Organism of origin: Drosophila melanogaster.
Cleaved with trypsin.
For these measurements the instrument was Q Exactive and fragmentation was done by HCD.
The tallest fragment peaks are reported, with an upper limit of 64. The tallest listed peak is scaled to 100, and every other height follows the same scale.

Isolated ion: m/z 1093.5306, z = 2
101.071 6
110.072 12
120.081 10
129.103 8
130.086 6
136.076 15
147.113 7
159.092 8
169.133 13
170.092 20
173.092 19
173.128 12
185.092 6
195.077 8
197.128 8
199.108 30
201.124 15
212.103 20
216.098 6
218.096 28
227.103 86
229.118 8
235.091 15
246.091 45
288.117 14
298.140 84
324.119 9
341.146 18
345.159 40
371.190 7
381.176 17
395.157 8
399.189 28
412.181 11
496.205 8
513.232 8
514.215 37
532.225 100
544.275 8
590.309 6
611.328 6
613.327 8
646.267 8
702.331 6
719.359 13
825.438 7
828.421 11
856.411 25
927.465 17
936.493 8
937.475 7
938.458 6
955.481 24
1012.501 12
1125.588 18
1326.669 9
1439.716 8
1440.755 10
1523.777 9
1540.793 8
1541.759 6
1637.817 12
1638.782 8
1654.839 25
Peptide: NMVFNLHVGISNLTNPEATD, 0.99
Modified residues: none
Backbone bonds with an ion: 11 of 19
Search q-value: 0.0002
Protein match: FACT complex subunit spt16 (dre4, Q8IRG6)
Position in protein: 375-394
Organism: Drosophila melanogaster
Cleavage: one end was not made by the enzyme
Ion assignments:
| m/z | ion |
|---|---|
| 110.07 | immonium H |
| 120.08 | immonium F |
| 173.09 | AT internal |
| 173.13 | IS-28 internal |
| 199.11 | PE-28 internal |
| 201.12 | IS internal |
| 212.10 | NP internal |
| 216.10 | TN internal |
| 218.10 | a2 |
| 227.10 | PE internal |
| 235.09 | y2 |
| 246.09 | b2 |
| 288.12 | y3-18 |
| 298.14 | PEA internal |
| 341.15 | NPE internal |
| 345.16 | b3 |
| 399.19 | PEAT internal |
| 412.18 | NPEA internal |
| 514.22 | y5-18 |
| 532.23 | y5 |
| 646.27 | y6 |
| 702.33 | b6-17 |
| 719.36 | b6 |
| 828.42 | a7 |
| 856.41 | b7 |
| 937.48 | b8-18 |
| 938.46 | b8-17 |
| 955.48 | b8 |
| 1012.50 | b9 |
| 1125.59 | b10 |
| 1326.67 | b12 |
| 1523.78 | b14-17 |
| 1540.79 | b14 |
| 1637.82 | b15-17 |
| 1654.84 | b15 |